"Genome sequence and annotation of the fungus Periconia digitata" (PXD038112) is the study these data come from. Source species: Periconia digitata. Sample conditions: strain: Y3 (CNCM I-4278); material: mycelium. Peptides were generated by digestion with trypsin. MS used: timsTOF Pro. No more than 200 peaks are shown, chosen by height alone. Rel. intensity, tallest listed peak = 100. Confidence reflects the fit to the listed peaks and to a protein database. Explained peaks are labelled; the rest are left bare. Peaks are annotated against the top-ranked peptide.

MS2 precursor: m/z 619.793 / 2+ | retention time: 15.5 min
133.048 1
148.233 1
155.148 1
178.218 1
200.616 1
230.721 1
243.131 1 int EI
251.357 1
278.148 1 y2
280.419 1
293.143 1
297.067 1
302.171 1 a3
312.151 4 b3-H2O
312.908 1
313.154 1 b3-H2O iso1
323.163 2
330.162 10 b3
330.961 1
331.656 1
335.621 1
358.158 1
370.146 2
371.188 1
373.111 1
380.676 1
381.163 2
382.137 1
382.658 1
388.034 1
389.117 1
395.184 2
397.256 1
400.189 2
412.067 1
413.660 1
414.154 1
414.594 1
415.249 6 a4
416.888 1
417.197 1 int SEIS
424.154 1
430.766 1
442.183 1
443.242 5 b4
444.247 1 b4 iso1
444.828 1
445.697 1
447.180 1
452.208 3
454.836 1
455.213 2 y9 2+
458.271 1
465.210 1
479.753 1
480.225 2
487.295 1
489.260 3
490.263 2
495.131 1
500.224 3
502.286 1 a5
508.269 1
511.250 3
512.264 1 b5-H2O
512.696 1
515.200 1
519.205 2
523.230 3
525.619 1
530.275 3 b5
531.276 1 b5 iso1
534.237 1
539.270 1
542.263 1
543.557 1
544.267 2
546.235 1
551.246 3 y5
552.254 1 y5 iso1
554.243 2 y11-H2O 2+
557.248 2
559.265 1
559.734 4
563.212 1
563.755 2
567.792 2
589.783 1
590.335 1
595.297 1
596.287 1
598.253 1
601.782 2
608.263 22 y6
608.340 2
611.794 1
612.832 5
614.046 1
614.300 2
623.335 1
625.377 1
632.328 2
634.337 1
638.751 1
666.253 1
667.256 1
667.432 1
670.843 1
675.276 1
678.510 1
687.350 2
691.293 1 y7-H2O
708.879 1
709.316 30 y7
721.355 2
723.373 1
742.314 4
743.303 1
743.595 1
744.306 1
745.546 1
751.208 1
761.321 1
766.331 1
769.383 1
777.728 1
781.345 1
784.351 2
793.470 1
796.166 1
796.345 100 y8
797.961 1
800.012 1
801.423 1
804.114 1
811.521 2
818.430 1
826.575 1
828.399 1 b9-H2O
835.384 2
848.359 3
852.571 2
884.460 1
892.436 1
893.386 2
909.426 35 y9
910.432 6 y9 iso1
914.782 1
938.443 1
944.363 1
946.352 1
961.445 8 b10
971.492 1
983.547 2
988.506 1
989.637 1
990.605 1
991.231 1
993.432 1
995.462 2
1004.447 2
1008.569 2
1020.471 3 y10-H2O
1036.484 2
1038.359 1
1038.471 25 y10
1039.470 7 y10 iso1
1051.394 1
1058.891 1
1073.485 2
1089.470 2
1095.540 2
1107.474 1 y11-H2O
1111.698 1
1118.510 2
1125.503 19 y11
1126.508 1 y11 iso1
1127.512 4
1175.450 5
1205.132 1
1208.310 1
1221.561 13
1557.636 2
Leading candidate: LSEISTGASDMK (0.99)
Matched intensity: 61%
Bonds covered: 8 of 11
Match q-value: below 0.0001
Protein match: PKS/mFAS DH domain-containing protein (PDIGIT_LOCUS13723, A0A9W4UUF0)
Location: 248-259
Taxon: Periconia digitata
Order taken from the database: A8-D10, M11-K12